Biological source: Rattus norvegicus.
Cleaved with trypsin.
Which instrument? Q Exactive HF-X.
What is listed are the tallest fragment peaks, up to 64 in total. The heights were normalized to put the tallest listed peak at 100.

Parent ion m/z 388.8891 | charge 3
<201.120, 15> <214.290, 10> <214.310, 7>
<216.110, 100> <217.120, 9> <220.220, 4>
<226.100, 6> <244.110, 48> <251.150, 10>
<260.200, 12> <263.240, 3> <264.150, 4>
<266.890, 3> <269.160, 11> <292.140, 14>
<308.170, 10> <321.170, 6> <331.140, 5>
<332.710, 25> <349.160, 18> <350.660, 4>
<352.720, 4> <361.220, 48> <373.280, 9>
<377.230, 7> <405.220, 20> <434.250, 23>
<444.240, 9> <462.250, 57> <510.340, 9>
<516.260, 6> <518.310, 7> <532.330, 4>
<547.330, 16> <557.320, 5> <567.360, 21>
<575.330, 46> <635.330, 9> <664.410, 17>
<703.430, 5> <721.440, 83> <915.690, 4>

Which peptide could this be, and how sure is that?
1. GWSIGPGHLIK - firm

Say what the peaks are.
216.11,a2+
226.10,b2-H2O+
244.11,b2+
251.15,internal-HL
260.20,y2+
292.14,internal-PGH
308.17,internal-GHL
331.14,b3+
332.71,y6++
349.16,internal-GPGH
361.22,y7++
373.28,y3+
510.34,y4+
518.31,internal-PGHLI
567.36,y5+
664.41,y6+
721.44,y7+

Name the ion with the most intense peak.
What appears at m/z 216.110 is a2+, namely the first 2 residues (GW), charge 1+, minus CO.